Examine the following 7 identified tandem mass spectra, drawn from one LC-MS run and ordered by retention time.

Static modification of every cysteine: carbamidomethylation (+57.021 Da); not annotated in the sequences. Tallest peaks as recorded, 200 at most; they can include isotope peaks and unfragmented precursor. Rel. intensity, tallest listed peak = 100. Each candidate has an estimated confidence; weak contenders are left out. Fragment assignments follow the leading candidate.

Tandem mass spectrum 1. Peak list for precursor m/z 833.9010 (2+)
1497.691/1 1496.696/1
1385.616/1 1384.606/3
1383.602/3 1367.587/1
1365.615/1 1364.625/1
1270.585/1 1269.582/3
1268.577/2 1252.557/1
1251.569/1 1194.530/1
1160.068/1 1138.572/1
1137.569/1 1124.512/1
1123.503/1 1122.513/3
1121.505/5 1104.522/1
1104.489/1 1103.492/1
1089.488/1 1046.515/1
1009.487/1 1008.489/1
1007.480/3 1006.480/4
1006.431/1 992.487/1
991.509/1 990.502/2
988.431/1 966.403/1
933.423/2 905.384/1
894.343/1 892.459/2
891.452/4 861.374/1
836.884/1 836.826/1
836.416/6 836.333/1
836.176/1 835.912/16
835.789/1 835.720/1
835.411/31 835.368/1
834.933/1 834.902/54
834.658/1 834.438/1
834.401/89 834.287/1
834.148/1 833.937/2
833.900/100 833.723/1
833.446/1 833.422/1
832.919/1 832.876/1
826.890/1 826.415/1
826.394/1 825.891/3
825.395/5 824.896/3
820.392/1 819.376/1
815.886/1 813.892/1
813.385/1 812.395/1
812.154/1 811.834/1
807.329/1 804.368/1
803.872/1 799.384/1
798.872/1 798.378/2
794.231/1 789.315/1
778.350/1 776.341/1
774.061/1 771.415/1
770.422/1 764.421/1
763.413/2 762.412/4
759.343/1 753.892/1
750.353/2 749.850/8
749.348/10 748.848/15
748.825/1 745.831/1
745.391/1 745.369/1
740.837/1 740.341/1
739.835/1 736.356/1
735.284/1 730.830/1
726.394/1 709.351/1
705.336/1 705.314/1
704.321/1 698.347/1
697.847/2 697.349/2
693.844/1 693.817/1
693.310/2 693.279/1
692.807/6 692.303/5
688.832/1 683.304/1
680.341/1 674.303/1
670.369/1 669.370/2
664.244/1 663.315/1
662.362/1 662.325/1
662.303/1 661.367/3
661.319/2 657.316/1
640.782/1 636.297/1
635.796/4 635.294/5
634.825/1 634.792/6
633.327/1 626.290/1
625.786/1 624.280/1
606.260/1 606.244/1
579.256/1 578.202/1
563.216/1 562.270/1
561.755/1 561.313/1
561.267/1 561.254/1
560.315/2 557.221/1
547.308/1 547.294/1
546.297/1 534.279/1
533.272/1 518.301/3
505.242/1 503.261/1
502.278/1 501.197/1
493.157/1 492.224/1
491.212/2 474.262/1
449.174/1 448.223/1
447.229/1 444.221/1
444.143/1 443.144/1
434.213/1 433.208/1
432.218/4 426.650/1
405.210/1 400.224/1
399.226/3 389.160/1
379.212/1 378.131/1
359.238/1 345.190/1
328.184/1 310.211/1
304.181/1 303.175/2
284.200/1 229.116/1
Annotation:
- internal-LD, 229.116
- b_3, 284.200
- y_2, 303.175
- internal-VLD, 328.184
- internal-DFD, 378.131
- b_4, 399.226
- y_3, 432.218
- internal-LDFD, 491.212
- internal-DFDD, 493.157
- b_5, 546.297
- y_4, 560.315
- y_9++, 561.254
- y_4 isotope, 561.313
- y_9++ isotope, 561.755
- y_10-H2O++, 625.786
- y_10-H2O++ isotope, 626.290
- a_6, 633.327
- y_10++, 634.792
- y_10++ isotope, 635.294
- y_10++ 2nd isotope, 635.796
- y_10++ 3rd isotope, 636.297
- b_6, 661.319
- y_5, 661.367
- b_6 isotope, 662.325
- b_12-NH3++, 674.303
- y_11-H2O++, 683.304
- y_11++, 692.303
- y_11++ isotope, 692.807
- y_11++ 2nd isotope, 693.310
- y_11++ 3rd isotope, 693.817
- y_12-H2O++, 739.835
- y_12-H2O++ isotope, 740.341
- y_12-H2O++ 2nd isotope, 740.837
- y_6-NH3, 745.391
- y_12++, 748.848
- y_12++ isotope, 749.348
- y_12++ 2nd isotope, 749.850
- y_12++ 3rd isotope, 750.353
- y_6, 762.412
- y_6 isotope, 763.413
- y_6 2nd isotope, 764.421
- b_7, 776.341
- y_13++, 798.378
- parent-H2O++, 824.896
- parent-NH3++, 825.395
- parent-NH3++ isotope, 825.891
- parent-NH3++ 2nd isotope, 826.394
- parent-NH3++ 3rd isotope, 826.890
- parent++, 833.900
- y_7, 891.452
- y_7 isotope, 892.459
- b_8, 905.384
- b_9-H2O, 988.431
- b_9, 1006.431
- y_8, 1006.480
- y_8 isotope, 1007.480
- y_8 2nd isotope, 1008.489
- y_8 3rd isotope, 1009.487
- b_10-H2O, 1089.488
- y_9-H2O, 1103.492
- y_9-H2O isotope, 1104.489
- y_9, 1121.505
- y_9 isotope, 1122.513
- y_10-NH3, 1251.569
- y_10, 1268.577
- b_12, 1364.625
- y_11-H2O, 1365.615
- y_11, 1383.602
- y_11 isotope, 1384.606
- y_11 2nd isotope, 1385.616
- y_12, 1496.696
- y_12 isotope, 1497.691
Interpretation: AVLDFDDETTKEQR
How sure: 0.99
Formula: C70H111N19O28; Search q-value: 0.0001; Observed mass: 1665.787 Da

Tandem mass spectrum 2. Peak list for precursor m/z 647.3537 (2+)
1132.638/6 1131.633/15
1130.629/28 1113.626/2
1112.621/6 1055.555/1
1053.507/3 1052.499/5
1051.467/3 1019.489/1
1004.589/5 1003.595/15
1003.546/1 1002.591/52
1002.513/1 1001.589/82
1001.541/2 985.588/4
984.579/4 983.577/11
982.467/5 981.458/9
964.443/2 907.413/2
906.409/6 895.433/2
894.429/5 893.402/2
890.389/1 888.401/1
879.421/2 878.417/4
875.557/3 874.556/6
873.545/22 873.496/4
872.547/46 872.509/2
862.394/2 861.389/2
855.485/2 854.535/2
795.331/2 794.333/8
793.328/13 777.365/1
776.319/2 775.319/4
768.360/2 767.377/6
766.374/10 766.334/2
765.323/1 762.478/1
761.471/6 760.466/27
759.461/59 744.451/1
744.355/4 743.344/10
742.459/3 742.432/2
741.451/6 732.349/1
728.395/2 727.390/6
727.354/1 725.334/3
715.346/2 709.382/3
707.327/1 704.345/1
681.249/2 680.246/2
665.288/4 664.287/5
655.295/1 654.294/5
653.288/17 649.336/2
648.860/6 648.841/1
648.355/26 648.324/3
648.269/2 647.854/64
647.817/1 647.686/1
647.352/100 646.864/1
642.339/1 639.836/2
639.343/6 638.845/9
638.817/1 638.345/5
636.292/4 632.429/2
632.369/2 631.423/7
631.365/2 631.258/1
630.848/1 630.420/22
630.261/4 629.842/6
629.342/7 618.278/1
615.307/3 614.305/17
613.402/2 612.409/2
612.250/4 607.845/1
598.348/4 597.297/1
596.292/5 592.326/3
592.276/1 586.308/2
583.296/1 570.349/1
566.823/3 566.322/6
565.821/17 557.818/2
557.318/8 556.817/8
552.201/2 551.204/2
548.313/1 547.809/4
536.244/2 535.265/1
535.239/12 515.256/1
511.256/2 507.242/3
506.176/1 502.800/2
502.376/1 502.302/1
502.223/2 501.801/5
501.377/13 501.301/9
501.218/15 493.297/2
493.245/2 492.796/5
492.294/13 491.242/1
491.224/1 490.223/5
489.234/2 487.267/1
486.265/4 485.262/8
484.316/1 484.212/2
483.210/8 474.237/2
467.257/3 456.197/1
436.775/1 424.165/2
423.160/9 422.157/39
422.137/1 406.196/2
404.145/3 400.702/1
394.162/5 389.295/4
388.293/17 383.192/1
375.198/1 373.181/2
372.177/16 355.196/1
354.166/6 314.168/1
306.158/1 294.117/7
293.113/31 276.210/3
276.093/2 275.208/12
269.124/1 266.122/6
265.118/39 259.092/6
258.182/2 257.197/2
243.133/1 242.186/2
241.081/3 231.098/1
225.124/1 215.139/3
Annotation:
- internal-EE-CO, 231.098
- internal-EE-H2O, 241.081
- internal-IK, 242.186
- y_2-H2O, 257.197
- y_2-NH3, 258.182
- internal-EE, 259.092
- a_2, 265.118
- a_2 isotope, 266.122
- y_2, 275.208
- y_2 isotope, 276.210
- b_2, 293.113
- b_2 isotope, 294.117
- internal-EEI-H2O, 354.166
- internal-EEI, 372.177
- internal-EEI isotope, 373.181
- y_3, 388.293
- y_3 isotope, 389.295
- a_3, 394.162
- b_3-H2O, 404.145
- b_3, 422.157
- b_3 isotope, 423.160
- b_3 2nd isotope, 424.165
- y_7++, 436.775
- internal-EIIK, 484.316
- internal-IEEI, 485.262
- internal-IEEI isotope, 486.265
- internal-IEEI 2nd isotope, 487.267
- y_8-H2O++, 492.294
- y_8-H2O++ isotope, 492.796
- y_8-H2O++ 2nd isotope, 493.297
- internal-EEIE, 501.218
- y_8++, 501.301
- y_4, 501.377
- y_8++ isotope, 501.801
- y_8++ 2nd isotope, 502.302
- b_4, 535.239
- b_4 isotope, 536.244
- y_9-H2O++, 556.817
- y_9-H2O++ isotope, 557.318
- y_9-H2O++ 2nd isotope, 557.818
- y_9++, 565.821
- y_9++ isotope, 566.322
- y_9++ 2nd isotope, 566.823
- y_5-H2O, 612.409
- y_5, 630.420
- a_5, 636.292
- parent-H2O++, 638.345
- parent-NH3++, 638.845
- parent-NH3++ isotope, 639.343
- parent++, 647.352
- parent++ isotope, 647.854
- parent++ 2nd isotope, 648.355
- parent++ 3rd isotope, 648.860
- b_5, 664.287
- b_5 isotope, 665.288
- y_6-H2O, 741.451
- y_6-NH3, 742.432
- y_6-H2O isotope, 742.459
- y_6, 759.461
- y_6 isotope, 760.466
- y_6 2nd isotope, 761.471
- y_6 3rd isotope, 762.478
- b_6-H2O, 775.319
- b_6-H2O isotope, 776.319
- b_6, 793.328
- b_6 isotope, 794.333
- b_6 2nd isotope, 795.331
- y_7-H2O, 854.535
- y_7, 872.547
- y_7 isotope, 873.545
- y_7 2nd isotope, 874.556
- y_7 3rd isotope, 875.557
- a_7, 878.417
- a_7 isotope, 879.421
- b_7-H2O, 888.401
- b_7, 906.409
- b_7 isotope, 907.413
- y_8-H2O, 983.577
- y_8-H2O isotope, 984.579
- y_8-H2O 2nd isotope, 985.588
- y_8, 1001.589
- y_8 isotope, 1002.591
- y_8 2nd isotope, 1003.595
- b_8, 1019.489
- y_9-H2O, 1112.621
- y_9-H2O isotope, 1113.626
- y_9, 1130.629
- y_9 isotope, 1131.633
- y_9 2nd isotope, 1132.638
Interpretation: YEEIEEIIKK
How sure: 0.99
Formula: C59H96N12O20; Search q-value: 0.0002; Observed mass: 1292.693 Da
Probable co-eluting peptide: ELASQIYDEAR (2+), giving b_2 243.133, y_3 375.198, y_4 490.223, y_5 653.288, y_6 766.374, y_7 894.429, y_9 1052.499

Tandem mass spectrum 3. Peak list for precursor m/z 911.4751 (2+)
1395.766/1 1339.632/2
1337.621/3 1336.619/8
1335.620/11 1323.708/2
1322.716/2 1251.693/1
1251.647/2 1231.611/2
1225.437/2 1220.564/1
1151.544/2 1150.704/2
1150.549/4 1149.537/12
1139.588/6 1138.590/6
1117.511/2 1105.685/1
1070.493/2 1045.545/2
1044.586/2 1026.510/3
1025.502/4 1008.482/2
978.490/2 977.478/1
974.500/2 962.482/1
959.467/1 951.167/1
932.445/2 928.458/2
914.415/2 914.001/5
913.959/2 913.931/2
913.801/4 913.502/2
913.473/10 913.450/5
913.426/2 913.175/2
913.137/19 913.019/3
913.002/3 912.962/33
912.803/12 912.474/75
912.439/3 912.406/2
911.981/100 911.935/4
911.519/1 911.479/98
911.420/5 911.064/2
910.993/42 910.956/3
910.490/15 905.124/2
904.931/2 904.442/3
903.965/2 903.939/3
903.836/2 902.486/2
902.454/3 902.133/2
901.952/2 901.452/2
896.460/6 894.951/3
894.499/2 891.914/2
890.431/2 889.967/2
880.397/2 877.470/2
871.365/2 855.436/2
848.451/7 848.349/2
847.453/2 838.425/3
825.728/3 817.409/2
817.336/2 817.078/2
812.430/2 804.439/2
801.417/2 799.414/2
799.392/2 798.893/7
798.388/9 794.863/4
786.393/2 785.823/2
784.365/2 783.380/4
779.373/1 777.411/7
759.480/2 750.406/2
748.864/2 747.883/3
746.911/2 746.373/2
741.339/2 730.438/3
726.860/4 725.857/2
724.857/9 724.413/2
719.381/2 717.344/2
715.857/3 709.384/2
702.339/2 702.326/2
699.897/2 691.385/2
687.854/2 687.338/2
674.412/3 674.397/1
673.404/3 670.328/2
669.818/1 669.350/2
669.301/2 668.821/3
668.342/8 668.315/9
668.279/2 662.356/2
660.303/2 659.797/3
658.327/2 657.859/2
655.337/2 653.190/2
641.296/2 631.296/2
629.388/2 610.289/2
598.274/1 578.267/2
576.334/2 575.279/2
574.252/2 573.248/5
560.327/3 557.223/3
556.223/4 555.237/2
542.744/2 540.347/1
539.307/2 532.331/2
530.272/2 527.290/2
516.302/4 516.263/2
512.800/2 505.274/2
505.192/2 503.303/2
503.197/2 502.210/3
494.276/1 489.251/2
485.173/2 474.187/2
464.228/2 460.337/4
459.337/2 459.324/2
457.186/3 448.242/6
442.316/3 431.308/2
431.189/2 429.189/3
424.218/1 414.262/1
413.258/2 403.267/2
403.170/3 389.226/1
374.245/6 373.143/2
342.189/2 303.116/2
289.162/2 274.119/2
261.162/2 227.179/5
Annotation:
- b_2, 227.179
- b_3, 374.245
- y_4, 448.242
- y_9++, 489.251
- internal-LFIW, 560.327
- y_11++, 575.279
- y_5, 576.334
- y_12-NH3++, 659.797
- y_12-NH3++ isotope, 660.303
- y_12++, 668.315
- y_12++ isotope, 668.821
- b_5, 673.404
- b_5 isotope, 674.412
- b_12++, 687.854
- y_13-H2O++, 715.857
- y_13++, 724.857
- b_6, 730.438
- y_7, 777.411
- b_14-NH3++, 786.393
- y_14++, 798.388
- y_14++ isotope, 798.893
- y_14++ 2nd isotope, 799.392
- b_15++, 838.425
- y_8, 848.451
- parent++, 911.479
- parent++ isotope, 911.981
- parent++ 2nd isotope, 912.474
- b_8, 974.500
- b_9, 1045.545
- y_11, 1149.537
- y_11 isotope, 1150.549
- y_11 2nd isotope, 1151.544
- y_12, 1335.620
- y_12 isotope, 1336.619
- y_12 2nd isotope, 1337.621
Interpretation: LLFIWGDEASNKDVSK
How sure: 0.99
Formula: C83H128N20O26; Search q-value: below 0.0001; Observed mass: 1820.936 Da
Probable co-eluting peptide: CGNVAAILELDEHLNR (2+), giving y_2 289.162, b_5 502.210, y_4 539.307, b_6 573.248, y_6 783.380, b_8 799.414, y_7 896.460, b_9 928.458, y_8 1025.502, y_9 1138.590, y_11 1322.716

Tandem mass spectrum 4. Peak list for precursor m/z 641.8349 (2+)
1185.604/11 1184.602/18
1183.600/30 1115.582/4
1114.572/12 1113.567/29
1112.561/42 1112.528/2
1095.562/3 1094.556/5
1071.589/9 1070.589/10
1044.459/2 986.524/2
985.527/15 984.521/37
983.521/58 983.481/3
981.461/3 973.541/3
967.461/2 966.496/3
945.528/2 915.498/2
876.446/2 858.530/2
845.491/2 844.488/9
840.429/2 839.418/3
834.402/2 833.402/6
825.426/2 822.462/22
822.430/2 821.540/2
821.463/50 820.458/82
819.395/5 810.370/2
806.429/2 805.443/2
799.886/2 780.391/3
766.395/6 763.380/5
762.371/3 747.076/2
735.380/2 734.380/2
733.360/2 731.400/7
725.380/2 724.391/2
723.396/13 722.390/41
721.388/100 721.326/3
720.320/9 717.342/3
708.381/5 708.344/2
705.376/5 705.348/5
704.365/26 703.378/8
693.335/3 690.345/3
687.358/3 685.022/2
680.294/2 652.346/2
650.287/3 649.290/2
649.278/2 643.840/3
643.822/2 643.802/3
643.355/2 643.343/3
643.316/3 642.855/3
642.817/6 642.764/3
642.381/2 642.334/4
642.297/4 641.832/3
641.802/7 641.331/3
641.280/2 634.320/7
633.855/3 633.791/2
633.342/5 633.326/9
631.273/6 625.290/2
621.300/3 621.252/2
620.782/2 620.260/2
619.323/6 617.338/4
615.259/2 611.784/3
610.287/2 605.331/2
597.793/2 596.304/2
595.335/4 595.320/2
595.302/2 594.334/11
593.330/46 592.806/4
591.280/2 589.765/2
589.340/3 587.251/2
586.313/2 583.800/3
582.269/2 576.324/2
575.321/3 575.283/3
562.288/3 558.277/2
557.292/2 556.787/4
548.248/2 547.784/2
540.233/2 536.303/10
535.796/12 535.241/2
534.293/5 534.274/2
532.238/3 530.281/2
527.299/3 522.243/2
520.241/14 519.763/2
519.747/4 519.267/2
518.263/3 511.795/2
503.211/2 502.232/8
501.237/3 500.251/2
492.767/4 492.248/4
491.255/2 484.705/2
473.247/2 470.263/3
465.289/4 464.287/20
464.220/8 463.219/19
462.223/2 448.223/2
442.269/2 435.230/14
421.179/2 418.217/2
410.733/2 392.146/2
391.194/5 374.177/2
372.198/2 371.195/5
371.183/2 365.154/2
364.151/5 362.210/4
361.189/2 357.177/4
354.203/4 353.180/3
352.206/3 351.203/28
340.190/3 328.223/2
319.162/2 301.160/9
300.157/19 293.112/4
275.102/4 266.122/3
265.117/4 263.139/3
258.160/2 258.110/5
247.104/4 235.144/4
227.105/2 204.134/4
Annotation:
- y_2, 204.134
- internal-YV-CO, 235.144
- internal-QE, 258.110
- internal-YV, 263.139
- internal-EY-CO, 265.117
- internal-EY-H2O, 275.102
- internal-EY, 293.112
- b_3, 300.157
- y_3, 351.203
- y_3 isotope, 352.206
- internal-QEL-H2O, 353.180
- internal-VQE, 357.177
- internal-AEY, 364.151
- internal-AEY isotope, 365.154
- internal-QEL, 371.195
- internal-QEL isotope, 372.198
- y_7++, 410.733
- b_4, 463.219
- b_4 isotope, 464.220
- y_4, 464.287
- y_4 isotope, 465.289
- internal-VQEL, 470.263
- internal-QELF, 518.263
- internal-QELF isotope, 519.267
- internal-EYVQ, 520.241
- a_5, 534.293
- y_9-H2O++, 547.784
- y_9++, 556.787
- y_9++ isotope, 557.292
- b_5, 562.288
- y_5-H2O, 575.321
- y_5-H2O isotope, 576.324
- y_5, 593.330
- y_5 isotope, 594.334
- y_5 2nd isotope, 595.335
- parent-NH3++, 633.326
- b_6, 690.345
- y_6-H2O, 703.378
- y_6-NH3, 704.365
- y_6, 721.388
- y_6 isotope, 722.390
- y_6 2nd isotope, 723.396
- b_7, 819.395
- y_7, 820.458
- y_7 isotope, 821.463
- y_7 2nd isotope, 822.462
- y_8-NH3, 966.496
- y_8, 983.521
- y_8 isotope, 984.521
- y_8 2nd isotope, 985.527
- y_8 3rd isotope, 986.524
- y_9-H2O, 1094.556
- y_9-H2O isotope, 1095.562
- y_9, 1112.561
- y_9 isotope, 1113.567
- y_9 2nd isotope, 1114.572
- y_9 3rd isotope, 1115.582
- y_10, 1183.600
- y_10 isotope, 1184.602
- y_10 2nd isotope, 1185.604
Interpretation: VAEYVQELFGK
How sure: 0.99
Formula: C60H91N13O18; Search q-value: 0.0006; Observed mass: 1281.655 Da

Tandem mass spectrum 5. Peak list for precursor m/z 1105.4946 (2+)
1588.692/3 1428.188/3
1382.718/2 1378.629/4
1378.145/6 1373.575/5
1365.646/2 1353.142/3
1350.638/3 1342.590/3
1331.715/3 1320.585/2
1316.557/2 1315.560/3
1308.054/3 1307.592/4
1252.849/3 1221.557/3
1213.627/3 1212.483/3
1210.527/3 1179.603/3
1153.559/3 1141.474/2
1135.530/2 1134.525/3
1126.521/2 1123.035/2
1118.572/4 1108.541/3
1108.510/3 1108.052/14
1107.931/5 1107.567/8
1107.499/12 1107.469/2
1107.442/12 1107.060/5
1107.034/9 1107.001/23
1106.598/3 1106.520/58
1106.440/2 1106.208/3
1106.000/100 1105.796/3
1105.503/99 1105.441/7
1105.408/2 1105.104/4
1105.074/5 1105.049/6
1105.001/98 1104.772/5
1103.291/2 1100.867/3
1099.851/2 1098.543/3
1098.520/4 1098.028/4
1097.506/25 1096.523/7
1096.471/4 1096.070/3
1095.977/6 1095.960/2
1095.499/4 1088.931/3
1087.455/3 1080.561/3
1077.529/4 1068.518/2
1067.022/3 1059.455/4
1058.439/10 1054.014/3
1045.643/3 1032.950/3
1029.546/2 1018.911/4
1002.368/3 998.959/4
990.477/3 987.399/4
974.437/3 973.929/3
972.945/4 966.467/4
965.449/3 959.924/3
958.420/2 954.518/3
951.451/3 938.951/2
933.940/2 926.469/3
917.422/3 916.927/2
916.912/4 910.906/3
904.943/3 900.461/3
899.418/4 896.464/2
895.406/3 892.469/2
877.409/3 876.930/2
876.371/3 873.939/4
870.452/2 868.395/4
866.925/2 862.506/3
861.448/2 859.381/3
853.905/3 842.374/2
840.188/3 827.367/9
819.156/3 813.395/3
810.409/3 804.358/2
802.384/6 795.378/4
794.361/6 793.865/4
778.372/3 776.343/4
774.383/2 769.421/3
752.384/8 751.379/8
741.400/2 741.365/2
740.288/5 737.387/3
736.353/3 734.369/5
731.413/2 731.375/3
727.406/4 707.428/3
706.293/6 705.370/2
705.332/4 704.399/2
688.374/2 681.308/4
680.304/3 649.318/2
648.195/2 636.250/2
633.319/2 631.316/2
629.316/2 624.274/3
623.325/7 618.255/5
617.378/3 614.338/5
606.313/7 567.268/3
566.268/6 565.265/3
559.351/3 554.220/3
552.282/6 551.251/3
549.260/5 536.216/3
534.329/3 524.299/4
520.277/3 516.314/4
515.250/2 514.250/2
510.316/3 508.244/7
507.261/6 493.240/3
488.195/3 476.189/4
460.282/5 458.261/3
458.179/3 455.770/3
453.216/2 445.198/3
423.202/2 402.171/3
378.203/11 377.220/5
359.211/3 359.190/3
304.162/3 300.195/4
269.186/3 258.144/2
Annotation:
- b_5, 552.282
- b_6, 623.325
- y_5, 680.304
- b_7, 751.379
- y_6, 827.367
- y_17++, 958.420
- b_10, 966.467
- y_7, 987.399
- y_8, 1058.439
- b_11-H2O, 1134.525
- b_11-H2O isotope, 1135.530
- y_10, 1315.560
- y_10 isotope, 1316.557
Interpretation: FFSGLAQSGAWACFDEFNR
How sure: 0.90
Formula: C101H136N26O29S; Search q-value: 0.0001; Observed mass: 2208.975 Da

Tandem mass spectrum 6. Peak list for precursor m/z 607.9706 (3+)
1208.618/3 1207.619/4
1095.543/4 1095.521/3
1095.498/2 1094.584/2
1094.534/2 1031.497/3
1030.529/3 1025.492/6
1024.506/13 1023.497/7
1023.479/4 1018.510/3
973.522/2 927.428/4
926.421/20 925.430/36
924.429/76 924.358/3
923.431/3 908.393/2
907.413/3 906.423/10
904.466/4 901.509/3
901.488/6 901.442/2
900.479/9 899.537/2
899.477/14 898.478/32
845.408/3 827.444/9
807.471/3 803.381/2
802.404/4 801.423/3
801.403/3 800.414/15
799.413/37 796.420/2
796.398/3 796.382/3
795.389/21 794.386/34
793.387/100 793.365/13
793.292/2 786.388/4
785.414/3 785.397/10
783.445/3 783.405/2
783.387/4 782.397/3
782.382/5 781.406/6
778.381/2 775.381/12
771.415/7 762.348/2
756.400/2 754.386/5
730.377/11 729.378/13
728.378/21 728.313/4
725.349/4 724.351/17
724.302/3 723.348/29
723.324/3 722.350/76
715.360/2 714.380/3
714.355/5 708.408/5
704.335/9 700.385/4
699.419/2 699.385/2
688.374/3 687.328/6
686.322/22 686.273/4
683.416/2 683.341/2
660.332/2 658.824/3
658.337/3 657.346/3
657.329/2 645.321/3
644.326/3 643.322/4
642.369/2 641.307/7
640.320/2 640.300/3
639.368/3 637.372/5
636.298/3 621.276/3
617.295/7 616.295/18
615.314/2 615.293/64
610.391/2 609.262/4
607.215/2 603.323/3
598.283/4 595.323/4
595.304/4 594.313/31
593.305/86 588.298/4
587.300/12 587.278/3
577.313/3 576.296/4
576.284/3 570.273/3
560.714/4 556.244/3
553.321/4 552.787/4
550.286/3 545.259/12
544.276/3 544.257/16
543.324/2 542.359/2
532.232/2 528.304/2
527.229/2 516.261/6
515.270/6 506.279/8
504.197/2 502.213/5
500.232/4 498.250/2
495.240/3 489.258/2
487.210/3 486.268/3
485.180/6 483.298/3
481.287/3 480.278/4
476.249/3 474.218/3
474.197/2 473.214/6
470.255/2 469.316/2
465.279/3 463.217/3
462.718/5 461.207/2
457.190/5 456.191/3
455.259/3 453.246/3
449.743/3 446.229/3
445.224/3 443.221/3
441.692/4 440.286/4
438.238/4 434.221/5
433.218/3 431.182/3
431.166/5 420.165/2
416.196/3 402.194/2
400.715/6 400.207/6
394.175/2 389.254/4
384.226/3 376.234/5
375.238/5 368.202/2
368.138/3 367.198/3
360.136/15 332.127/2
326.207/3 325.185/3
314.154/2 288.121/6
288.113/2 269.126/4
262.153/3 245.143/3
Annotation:
- y_2, 262.153
- internal-AES, 288.121
- internal-MAE, 332.127
- internal-ACQ, 360.136
- y_3, 375.238
- internal-QALA, 384.226
- b_4, 416.196
- internal-ESML, 461.207
- y_8++, 462.718
- y_8++ isotope, 463.217
- y_4, 506.279
- a_5, 516.261
- b_5-NH3, 527.229
- b_5, 544.257
- y_5-NH3, 576.284
- a_6, 587.300
- a_6 isotope, 588.298
- y_5, 593.305
- y_5 isotope, 594.313
- y_11-H2O++, 595.304
- b_6, 615.293
- b_6 isotope, 616.295
- b_6 2nd isotope, 617.295
- a_7, 700.385
- y_6-H2O, 704.335
- y_6, 722.350
- y_6 isotope, 723.348
- y_6 2nd isotope, 724.351
- y_6 3rd isotope, 725.349
- b_7, 728.378
- b_7 isotope, 729.378
- b_7 2nd isotope, 730.377
- a_8, 771.415
- y_7-H2O, 775.381
- b_8-H2O, 781.406
- b_8-NH3, 782.382
- b_8-NH3 isotope, 783.387
- y_7, 793.387
- y_7 isotope, 794.386
- y_7 2nd isotope, 795.389
- y_7 3rd isotope, 796.398
- b_8, 799.413
- b_8 isotope, 800.414
- b_8 2nd isotope, 801.423
- b_9, 898.478
- b_9 isotope, 899.477
- b_9 2nd isotope, 900.479
- b_9 3rd isotope, 901.488
- y_8-H2O, 906.423
- y_8-NH3, 907.413
- y_8, 924.429
- y_8 isotope, 925.430
- y_9, 1023.497
- y_10, 1094.534
- y_11, 1207.619
- y_11 isotope, 1208.618
Interpretation: IAACQALAVMAESMLSR
How sure: 0.99
Formula: C75H132N22O24S3; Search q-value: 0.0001; Observed mass: 1820.890 Da

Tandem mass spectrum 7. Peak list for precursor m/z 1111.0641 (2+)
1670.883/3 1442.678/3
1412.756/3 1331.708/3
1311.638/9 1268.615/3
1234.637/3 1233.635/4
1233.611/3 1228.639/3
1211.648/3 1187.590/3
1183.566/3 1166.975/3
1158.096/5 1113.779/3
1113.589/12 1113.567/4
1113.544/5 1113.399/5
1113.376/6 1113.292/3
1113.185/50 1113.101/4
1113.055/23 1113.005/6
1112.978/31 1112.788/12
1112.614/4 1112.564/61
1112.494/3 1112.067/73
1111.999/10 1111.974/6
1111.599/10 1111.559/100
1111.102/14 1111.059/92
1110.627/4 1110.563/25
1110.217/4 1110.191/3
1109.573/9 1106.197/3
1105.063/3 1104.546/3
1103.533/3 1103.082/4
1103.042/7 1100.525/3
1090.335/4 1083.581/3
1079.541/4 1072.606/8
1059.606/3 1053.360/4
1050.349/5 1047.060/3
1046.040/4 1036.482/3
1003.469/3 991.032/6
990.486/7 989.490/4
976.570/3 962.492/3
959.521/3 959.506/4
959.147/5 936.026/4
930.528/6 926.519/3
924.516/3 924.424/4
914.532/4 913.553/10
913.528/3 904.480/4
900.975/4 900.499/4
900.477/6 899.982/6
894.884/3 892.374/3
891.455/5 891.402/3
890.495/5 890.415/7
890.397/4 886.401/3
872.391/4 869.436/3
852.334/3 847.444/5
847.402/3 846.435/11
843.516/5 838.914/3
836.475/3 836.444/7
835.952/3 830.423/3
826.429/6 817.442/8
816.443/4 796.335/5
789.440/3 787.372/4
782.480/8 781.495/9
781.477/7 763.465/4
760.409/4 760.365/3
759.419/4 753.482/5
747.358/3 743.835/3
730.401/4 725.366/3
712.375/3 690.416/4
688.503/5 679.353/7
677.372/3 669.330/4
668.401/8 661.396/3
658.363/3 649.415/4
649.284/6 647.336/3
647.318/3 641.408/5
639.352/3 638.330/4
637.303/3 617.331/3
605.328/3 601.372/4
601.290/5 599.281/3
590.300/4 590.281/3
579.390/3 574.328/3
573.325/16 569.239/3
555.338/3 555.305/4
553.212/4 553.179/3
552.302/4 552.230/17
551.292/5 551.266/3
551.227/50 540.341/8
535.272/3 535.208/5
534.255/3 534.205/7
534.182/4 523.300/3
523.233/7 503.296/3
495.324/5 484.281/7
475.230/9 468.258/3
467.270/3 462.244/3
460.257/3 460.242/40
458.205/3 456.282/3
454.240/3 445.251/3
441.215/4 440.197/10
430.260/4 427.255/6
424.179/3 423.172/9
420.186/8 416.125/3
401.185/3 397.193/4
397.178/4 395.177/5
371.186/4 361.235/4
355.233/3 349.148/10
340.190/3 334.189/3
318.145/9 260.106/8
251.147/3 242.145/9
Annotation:
- b_3, 260.106
- internal-PEL, 340.190
- internal-GYQ, 349.148
- a_4, 395.177
- internal-AGYQ, 420.186
- b_4, 423.172
- b_4 isotope, 424.179
- y_4, 460.242
- a_5, 523.233
- b_5-NH3, 534.205
- b_5, 551.227
- b_5 isotope, 552.230
- y_5-H2O, 555.305
- y_5, 573.325
- y_5 isotope, 574.328
- internal-PELVCL, 712.375
- y_14++, 835.952
- y_7, 846.435
- y_7 isotope, 847.444
- b_8-H2O, 872.391
- b_8, 890.415
- y_15-NH3++, 891.455
- y_15++, 899.982
- y_15++ isotope, 900.477
- y_15++ 2nd isotope, 900.975
- y_8, 959.506
- b_9, 989.490
- y_9, 1072.606
- parent++, 1111.059
- parent++ isotope, 1111.559
- y_11, 1331.708
- y_14, 1670.883
Interpretation: MAGYQPELVCLLSWLPTDK
How sure: 0.99
Formula: C101H157N23O29S2; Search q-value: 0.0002; Observed mass: 2220.114 Da
Probable co-eluting peptide: ALLELQLQQEDLFQTFQR (2+), giving b_4 427.255, b_5 540.341, y_4 551.292, b_6 668.401, y_5 679.353, y_10 1311.638

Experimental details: The biological source of the sample is Adineta vaga. Bdelloid rotifer Adineta vaga was exposed to X-ray radiation and its soluble proteome was compared with non-irradiated animals at several times after irradiation. The aim was to find proteins induced by ionizing radiation, such as a horizontally acquired DNA ligase. The sample: material: whole animal soluble protein extract. Proteins were proteolysed with trypsin. Instrument for these spectra: timsTOF Pro.